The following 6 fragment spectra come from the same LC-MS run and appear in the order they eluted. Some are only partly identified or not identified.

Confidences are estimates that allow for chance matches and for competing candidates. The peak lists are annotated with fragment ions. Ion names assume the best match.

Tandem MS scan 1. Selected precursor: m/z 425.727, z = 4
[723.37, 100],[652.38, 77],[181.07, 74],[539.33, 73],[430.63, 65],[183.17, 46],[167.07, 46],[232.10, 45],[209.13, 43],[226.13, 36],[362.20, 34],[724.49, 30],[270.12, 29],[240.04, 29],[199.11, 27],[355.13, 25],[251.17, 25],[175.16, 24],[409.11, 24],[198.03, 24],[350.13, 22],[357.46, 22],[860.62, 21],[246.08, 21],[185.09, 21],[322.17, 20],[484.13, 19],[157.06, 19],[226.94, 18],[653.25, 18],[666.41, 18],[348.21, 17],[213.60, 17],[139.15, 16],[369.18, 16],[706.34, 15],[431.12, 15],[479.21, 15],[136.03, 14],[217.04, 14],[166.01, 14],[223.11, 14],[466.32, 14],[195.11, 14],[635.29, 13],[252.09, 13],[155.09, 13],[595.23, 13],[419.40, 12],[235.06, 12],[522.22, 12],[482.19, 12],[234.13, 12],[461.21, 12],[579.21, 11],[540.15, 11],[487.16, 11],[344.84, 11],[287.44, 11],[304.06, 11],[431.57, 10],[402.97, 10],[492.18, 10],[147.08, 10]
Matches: no reliable match
Observed mass: 1698.879 Da

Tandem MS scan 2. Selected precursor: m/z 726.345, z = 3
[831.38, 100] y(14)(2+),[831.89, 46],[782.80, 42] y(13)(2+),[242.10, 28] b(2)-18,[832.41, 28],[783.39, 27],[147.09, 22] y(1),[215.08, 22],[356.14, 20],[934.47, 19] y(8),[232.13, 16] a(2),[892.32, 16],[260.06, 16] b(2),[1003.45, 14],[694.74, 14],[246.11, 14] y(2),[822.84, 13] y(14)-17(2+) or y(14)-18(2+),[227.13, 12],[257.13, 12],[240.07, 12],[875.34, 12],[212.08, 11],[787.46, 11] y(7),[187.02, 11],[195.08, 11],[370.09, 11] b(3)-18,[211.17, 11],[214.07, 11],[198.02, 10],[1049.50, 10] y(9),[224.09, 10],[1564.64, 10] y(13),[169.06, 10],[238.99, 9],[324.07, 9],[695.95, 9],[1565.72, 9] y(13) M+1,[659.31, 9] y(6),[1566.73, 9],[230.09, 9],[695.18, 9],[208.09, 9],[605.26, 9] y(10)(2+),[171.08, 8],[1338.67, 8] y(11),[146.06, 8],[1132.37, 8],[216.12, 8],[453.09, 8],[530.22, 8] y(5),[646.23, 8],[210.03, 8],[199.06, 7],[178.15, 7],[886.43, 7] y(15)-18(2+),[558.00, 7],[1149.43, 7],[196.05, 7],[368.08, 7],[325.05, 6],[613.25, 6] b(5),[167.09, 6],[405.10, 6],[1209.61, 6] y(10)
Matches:
  (+57.02)-TTQQPPEEC(+57.02)DFKENGLVK - 0.70
  something else - 0.30
Observed mass: 2176.013 Da

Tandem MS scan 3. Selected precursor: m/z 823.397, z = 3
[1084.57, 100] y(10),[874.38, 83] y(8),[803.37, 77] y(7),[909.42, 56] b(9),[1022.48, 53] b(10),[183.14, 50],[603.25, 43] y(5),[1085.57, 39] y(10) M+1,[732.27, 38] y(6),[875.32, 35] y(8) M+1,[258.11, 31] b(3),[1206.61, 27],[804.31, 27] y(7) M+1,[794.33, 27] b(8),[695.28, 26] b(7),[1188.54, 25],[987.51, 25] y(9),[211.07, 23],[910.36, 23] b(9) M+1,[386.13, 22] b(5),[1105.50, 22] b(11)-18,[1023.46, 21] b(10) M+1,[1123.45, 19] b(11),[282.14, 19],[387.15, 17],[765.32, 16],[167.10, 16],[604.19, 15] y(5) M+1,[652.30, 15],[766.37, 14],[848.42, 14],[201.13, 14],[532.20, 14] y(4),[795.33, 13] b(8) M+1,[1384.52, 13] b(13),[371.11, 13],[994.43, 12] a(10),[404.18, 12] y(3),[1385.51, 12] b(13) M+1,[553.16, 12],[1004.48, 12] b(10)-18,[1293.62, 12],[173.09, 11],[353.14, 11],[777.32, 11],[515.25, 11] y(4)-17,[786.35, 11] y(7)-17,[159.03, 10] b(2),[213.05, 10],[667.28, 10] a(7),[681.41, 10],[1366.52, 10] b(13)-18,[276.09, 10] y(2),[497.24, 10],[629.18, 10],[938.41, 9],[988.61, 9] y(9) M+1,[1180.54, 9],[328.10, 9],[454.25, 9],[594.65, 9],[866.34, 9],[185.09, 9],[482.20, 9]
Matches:
  SAVAGDH(+57.02)VDLTTC(+57.02)PLAAEAQQEK - 0.55
  SAVAGD(+57.02)HVDLTTC(+57.02)PLAAEAQQEK - 0.15
  something else - 0.30
Observed mass: 2467.169 Da

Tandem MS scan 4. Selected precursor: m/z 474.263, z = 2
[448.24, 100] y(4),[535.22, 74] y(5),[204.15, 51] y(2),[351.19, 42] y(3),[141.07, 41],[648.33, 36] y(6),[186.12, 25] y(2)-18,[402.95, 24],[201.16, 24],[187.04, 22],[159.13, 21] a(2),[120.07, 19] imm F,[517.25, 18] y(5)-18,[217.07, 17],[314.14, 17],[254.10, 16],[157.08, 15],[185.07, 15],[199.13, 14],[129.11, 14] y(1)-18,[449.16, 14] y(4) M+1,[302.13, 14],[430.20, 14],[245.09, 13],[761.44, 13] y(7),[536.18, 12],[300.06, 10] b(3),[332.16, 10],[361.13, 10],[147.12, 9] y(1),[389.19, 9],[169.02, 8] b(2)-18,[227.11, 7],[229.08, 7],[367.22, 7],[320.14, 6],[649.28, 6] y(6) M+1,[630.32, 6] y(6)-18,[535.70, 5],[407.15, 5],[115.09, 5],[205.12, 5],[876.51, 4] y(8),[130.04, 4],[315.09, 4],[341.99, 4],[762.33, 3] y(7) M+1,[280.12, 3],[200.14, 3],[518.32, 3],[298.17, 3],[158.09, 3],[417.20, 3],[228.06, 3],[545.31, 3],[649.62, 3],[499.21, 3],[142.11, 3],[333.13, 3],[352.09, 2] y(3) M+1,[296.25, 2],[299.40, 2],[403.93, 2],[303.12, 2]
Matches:
  AN(+0.98)LLSPFGK - 0.99
Modified residues: deamidation on N2
Explained intensity: 55%
Bond coverage: 8 of 8
Observed mass: 946.511 Da
Order not shown by the fragments: none

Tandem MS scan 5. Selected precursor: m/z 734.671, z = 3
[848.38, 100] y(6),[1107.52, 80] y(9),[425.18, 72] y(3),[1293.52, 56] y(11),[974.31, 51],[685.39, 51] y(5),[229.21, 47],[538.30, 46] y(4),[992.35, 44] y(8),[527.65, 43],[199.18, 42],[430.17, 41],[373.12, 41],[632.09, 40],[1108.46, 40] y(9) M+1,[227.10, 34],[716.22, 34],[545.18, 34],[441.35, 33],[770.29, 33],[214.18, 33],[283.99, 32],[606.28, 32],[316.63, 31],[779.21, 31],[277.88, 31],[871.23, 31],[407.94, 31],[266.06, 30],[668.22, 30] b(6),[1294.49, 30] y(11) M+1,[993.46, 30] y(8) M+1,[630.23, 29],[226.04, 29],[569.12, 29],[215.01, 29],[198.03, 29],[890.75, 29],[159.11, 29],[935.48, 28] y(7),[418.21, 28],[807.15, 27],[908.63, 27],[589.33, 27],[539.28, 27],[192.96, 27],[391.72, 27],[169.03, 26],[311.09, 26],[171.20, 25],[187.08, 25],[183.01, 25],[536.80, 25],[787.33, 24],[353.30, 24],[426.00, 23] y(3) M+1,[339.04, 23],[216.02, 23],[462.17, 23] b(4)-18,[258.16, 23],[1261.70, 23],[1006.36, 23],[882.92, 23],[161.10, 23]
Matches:
  (+57.02)-YGTTTSQLDADGSYFLYSR - 0.60
  something else - 0.40
Observed mass: 2200.991 Da

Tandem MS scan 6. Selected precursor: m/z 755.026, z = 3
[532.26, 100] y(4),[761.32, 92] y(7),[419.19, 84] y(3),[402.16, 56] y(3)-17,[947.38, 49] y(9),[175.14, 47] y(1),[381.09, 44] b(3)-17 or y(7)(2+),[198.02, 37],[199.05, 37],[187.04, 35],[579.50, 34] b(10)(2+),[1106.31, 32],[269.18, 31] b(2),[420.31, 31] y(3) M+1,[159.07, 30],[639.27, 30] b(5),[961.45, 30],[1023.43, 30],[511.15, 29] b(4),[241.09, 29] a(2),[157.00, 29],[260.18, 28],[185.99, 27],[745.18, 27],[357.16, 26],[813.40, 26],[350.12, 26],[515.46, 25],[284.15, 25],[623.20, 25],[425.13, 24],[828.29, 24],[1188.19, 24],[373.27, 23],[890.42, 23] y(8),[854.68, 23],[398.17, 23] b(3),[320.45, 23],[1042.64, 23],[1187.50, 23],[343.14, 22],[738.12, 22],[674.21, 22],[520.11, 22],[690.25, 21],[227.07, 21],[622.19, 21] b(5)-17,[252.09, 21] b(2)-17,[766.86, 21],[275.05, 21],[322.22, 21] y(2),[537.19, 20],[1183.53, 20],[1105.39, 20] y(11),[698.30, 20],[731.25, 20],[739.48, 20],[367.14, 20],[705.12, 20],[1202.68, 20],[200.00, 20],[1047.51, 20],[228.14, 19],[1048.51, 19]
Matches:
  (+57.02)-NPELQVDFGTGTGEGGDIPFR - 0.60
  something else - 0.40
Observed mass: 2262.056 Da

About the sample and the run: The protein sample was treated with trypsin for digestion. Fragmentation method: HCD. Fragments were measured at unit resolution, so match them within 0.5 m/z.